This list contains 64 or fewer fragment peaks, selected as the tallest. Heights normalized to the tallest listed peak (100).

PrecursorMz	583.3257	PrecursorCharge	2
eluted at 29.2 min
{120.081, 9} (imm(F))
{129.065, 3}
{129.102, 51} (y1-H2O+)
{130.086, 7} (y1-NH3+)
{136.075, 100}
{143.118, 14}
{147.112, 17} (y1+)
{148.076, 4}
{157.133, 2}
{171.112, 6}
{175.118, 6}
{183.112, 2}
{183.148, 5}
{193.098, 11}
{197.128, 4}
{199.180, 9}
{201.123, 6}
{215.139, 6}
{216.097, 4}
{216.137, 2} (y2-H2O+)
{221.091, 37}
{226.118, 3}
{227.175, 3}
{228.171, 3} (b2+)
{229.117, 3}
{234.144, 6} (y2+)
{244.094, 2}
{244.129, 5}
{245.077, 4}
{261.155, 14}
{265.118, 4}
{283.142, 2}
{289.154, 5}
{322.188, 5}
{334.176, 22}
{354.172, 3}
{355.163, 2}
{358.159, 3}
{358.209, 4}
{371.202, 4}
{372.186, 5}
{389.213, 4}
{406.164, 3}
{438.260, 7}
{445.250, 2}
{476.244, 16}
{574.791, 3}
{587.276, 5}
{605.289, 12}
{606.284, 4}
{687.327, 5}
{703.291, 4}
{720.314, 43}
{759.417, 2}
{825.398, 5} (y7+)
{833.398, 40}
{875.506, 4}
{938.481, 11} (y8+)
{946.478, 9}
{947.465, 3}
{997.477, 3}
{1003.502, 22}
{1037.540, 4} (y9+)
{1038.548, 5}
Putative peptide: KVLSFEEVSK - 0.90
Formula: C53H88N12O17
Precursor mass error: -1.9 ppm
Intensity explained: 18%
Cleavages seen: 5 of 9
Observed mass: 1164.637 Da
Order not fixed by the main ion series: S4-V8

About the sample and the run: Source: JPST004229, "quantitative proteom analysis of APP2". Sample: Arabidopsis thaliana. Protease for the digest: trypsin. Fragmentation was carried out by HCD, with Orbitrap Exploris 480 as the instrument.